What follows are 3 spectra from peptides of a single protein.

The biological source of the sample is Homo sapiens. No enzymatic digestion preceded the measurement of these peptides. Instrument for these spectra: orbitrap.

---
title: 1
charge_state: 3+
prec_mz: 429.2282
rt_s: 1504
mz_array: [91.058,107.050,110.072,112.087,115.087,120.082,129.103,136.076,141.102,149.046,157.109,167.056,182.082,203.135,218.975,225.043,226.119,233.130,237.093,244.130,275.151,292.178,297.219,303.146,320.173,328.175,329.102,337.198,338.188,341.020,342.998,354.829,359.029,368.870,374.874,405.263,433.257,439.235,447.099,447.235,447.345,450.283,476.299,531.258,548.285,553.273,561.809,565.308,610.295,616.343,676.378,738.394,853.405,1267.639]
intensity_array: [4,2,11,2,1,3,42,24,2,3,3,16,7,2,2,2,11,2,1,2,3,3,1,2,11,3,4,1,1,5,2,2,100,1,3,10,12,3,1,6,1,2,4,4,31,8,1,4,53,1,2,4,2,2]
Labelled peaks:
182.082: y1+ +Y
439.235: y3+ +RT
553.273: y4+ +N
610.295: y5+ +G
738.394: y6+ +K
853.405: y7+ +D
320.173: b2+ +RY
433.257: b3+ +I
548.285: b4+ +D
676.378: b5+ +K
303.146: b2-NH3+
531.258: b4-NH3+
292.178: a2+
405.263: a3+
244.130: DK internal
328.175: GNR internal
112.087: imm R-NH3
136.076: imm Y
Possible sequences:
1. RYIDKGNRTY | secure

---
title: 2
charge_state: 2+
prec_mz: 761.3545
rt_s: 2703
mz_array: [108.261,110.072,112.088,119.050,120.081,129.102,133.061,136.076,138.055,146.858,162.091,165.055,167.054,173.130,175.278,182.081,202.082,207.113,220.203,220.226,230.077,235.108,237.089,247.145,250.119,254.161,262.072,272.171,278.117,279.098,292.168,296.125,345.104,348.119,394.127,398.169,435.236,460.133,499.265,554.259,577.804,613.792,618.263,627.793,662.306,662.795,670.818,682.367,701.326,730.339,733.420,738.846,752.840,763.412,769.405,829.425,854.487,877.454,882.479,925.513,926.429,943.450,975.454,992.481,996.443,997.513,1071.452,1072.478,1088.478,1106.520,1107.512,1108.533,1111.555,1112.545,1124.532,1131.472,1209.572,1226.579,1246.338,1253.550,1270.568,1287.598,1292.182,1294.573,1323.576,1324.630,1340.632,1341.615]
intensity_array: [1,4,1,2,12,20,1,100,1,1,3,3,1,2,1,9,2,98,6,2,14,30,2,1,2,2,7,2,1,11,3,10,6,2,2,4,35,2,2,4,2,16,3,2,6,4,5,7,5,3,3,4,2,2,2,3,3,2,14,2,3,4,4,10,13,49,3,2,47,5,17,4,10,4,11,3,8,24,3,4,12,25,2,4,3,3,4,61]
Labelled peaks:
182.081: y1+ +Y
296.125: y2+ +N
996.443: y8+
1124.532: y9+ +K
1287.598: y10+ +Y
235.108: b2+ +SF
398.169: b3+ +Y
682.367: b5+ +KR
769.405: b6+ +S
882.479: b7+ +L
997.513: b8+ +D
499.265: b8++
1111.555: b9+ +N
1226.579: b10+ +D
613.792: b10++
1340.632: b11+ +N
670.818: b11++
279.098: y2-NH3+
394.127: y3-NH3+
1106.520: y9-H2O+
1107.512: y9-NH3+
554.259: y9-NH3++
1270.568: y10-NH3+
1209.572: b10-NH3+
662.306: b11-NH3++
207.113: a2+
854.487: a7+
752.840: precursor-NH3++
202.082: DN-CO internal
230.077: DN internal
292.168: YK internal
345.104: DND internal
112.088: imm R-NH3
120.081: imm F
136.076: imm Y
Possible sequences:
1. SFYKRSLDNDNY | secure

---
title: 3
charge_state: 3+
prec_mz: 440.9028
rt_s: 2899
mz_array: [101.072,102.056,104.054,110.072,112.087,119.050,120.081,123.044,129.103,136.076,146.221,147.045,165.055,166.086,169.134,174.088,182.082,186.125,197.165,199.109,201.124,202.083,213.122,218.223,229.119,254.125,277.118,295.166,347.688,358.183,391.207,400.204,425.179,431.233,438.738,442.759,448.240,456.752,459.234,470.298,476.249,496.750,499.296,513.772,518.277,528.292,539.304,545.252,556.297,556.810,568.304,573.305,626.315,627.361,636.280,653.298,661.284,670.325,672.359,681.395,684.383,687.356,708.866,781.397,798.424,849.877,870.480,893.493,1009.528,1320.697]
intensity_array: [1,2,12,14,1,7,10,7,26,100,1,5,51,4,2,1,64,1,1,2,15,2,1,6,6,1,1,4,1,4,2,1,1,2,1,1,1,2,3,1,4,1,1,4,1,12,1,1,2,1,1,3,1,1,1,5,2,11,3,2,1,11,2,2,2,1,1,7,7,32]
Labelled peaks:
182.082: y1+ +Y
295.166: y2+ +L
202.083: b2+ +NS
358.183: b3+ +R
459.234: b4+ +T
670.325: b6+ +PN
798.424: b7+ +K
513.772: b9++ +ID
653.298: b6-NH3+
781.397: b7-NH3+
893.493: b8-H2O+
174.088: a2+
1320.697: precursor+
199.109: TP internal
201.124: ID-CO internal
229.119: ID internal
470.298: KIDL internal
681.395: PNKIDL internal
112.087: imm R-NH3
136.076: imm Y
Possible sequences:
1. NSRTPNKIDLY | secure

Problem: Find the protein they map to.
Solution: Voltage-dependent calcium channel subunit alpha-2/delta-1 (CACNA2D1, P54289).

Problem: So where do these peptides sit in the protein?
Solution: NSRTPNKIDLY (226-236), RYIDKGNRTY (598-607), SFYKRSLDNDNY (762-773).

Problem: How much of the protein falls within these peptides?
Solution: covered=33; length=1103 residues; coverage=3%